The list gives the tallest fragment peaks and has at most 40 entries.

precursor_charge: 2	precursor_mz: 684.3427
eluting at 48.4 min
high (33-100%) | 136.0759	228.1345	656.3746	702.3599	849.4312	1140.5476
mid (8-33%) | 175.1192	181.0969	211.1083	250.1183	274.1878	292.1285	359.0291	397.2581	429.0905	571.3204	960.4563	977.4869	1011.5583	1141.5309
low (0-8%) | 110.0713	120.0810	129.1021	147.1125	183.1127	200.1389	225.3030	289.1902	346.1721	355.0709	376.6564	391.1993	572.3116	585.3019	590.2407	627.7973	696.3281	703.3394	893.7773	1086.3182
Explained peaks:
y1 +K	147.11
y3 +HI	397.26
y5 +SS	571.32
y6 +M	702.36
y7 +F	849.43
y8 +Q	977.49
y9 +Y	1140.55
y10^2 +N	627.80
b2 +IN	228.13
b3 +Y	391.20
y1-H2O	129.10
y8-NH3	960.46
b2-NH3	211.11
a2	200.14
internal YQ	292.13
imm H	110.07
imm F	120.08
imm Y	136.08
Candidate sequences: {"INYQFMSSHIK": "very high, 99%"}
Backbone bonds with an ion: 8 of 10
Organism: Homo sapiens
Order not shown by the fragments: H9-I10

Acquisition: Origin (species): Homo sapiens. Ion dissociation was performed by HCD.